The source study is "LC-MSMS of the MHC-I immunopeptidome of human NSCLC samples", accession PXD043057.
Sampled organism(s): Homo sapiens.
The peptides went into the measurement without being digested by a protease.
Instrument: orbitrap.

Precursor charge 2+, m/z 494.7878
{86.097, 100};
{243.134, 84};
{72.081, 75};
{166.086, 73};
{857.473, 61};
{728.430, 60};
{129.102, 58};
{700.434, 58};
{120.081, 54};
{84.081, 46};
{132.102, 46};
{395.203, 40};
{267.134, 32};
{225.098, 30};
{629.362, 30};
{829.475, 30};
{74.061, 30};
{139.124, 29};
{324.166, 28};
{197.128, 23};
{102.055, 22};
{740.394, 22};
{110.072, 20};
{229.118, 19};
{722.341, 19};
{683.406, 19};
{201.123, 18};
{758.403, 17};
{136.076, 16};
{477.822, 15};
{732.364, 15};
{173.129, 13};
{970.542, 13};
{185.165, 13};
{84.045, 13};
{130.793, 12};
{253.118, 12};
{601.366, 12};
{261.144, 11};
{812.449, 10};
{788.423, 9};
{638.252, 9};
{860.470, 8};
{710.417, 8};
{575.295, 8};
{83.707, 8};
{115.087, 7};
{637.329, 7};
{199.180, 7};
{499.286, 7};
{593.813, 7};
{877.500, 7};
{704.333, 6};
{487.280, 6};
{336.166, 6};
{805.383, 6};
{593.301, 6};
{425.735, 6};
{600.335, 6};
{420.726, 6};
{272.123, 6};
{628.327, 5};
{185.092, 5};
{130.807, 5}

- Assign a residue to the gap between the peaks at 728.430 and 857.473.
  The residue mass of glutamate (E) is 129.043, which matches the gap of 129.043.

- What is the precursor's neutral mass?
  Mass (neutral) 987.561 Da, computed as (m/z − 1.00728) × 2.

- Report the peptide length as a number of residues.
  The peptide is 9 residues long.

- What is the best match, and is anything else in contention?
  KTKDGVVEI
Confidence in the match: 95%

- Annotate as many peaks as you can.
  - 86.10: imm(L/I)
- 243.13: y(2)-H2O
- 72.08: imm(V)
- 857.47: b(8)
- 728.43: b(7)
- 700.43: a(7)
- 84.08: imm(K-NH3)
- 132.10: y(1)
- 629.36: b(6)
- 829.48: a(8)
- 74.06: imm(T)
- 102.06: imm(E)
- 84.05: imm(E-H2O)
- 601.37: a(6)
- 261.14: y(2)
- 860.47: y(8)
- 710.42: b(7)-H2O
- 420.73: b(8)-NH3^2
- 272.12: internal DGV

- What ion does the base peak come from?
  Assignment for m/z 86.097: imm(L/I), i.e. the immonium ion of leucine or isoleucine.